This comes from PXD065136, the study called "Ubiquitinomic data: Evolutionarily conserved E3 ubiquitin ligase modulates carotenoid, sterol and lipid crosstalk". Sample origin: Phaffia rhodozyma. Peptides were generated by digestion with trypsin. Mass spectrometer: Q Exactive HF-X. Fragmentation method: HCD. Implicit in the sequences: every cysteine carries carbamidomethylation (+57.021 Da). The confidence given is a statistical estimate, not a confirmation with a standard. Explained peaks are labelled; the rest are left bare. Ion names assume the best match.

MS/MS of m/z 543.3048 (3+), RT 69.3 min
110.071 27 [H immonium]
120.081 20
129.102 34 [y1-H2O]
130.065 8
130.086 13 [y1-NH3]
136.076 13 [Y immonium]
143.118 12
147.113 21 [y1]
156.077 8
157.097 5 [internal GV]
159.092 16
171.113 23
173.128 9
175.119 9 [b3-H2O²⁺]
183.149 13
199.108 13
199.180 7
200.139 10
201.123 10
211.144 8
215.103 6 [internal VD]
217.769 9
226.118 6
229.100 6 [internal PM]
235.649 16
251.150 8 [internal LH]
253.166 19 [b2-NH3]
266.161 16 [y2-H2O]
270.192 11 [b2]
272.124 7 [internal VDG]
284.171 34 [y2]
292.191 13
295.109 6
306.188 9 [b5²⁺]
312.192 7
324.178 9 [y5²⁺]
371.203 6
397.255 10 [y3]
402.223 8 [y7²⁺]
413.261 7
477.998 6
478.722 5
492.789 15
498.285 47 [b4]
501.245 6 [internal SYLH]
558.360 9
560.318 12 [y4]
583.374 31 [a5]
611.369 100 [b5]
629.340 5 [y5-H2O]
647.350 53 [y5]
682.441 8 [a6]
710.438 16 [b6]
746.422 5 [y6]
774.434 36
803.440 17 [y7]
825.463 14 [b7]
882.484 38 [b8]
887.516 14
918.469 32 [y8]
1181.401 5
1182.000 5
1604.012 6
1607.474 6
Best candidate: LRPMIVDGVSYLHK [99%]
Calculated monoisotopic mass: 1626.8916 Da | Error: +0.6 ppm | Matched intensity: 66% | Species: Phaffia rhodozyma | Observed mass: 1626.893 Da